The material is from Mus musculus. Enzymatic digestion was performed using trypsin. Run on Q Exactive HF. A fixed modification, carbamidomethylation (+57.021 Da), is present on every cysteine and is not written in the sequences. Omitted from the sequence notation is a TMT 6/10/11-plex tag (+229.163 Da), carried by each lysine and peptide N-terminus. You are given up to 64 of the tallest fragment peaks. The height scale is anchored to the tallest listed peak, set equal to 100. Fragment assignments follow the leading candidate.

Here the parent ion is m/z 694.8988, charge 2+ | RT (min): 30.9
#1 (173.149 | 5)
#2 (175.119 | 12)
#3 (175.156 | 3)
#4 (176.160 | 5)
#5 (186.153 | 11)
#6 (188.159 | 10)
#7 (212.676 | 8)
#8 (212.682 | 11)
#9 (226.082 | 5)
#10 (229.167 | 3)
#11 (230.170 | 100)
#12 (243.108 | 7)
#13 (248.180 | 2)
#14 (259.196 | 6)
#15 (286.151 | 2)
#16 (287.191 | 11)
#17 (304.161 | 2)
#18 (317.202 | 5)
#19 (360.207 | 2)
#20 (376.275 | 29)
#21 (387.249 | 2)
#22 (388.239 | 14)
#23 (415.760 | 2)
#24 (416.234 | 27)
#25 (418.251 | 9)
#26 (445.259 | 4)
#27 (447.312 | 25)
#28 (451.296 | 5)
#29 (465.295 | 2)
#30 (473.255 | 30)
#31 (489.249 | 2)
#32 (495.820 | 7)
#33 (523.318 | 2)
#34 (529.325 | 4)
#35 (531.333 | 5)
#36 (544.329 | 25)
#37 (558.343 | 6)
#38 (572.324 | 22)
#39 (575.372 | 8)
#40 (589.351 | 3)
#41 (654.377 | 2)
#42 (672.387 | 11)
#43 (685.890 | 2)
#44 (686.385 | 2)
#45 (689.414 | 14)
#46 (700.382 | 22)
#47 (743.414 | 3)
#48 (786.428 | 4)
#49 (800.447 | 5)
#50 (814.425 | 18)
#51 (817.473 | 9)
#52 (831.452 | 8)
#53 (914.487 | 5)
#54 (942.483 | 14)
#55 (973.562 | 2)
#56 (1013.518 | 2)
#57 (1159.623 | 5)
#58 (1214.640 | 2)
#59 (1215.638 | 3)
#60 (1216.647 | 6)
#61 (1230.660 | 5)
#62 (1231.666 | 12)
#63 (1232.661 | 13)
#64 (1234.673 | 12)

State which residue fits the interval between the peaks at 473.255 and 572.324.
Observed 99.069, residue mass 99.068, matched to valine (V).

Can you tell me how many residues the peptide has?
Its length is 9 residues.

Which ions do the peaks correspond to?
y1+ = 376.275 | y2+ = 447.312 | y3+ = 575.372 | y4+ = 689.414 | y5+ = 817.473 | y7+ = 973.562 | b1+ = 287.191 | b2+ = 416.234 | b3+ = 473.255 | b4+ = 572.324 | b5+ = 700.382 | b6+ = 814.425 | b7+ = 942.483 | b8+ = 1013.518 | y3-NH3+ = 558.343 | y4-NH3+ = 672.387 | y5-NH3+ = 800.447 | a1+ = 259.196 | a2+ = 388.239 | a3+ = 445.259 | a4+ = 544.329 | a6+ = 786.428 | a7+ = 914.487 | prec-H2O++ = 685.890 | prec-NH3++ = 686.385 | int(QN) = 243.108 | intact tag = 230.170

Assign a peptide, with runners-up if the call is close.
* GEGVQNQAK [0.99]

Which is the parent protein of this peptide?
Ribosome-binding protein 1 (Rrbp1, Q99PL5), residues 371 to 379.

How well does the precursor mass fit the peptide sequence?
Expected m/z 694.8985; deviation +0.4 ppm.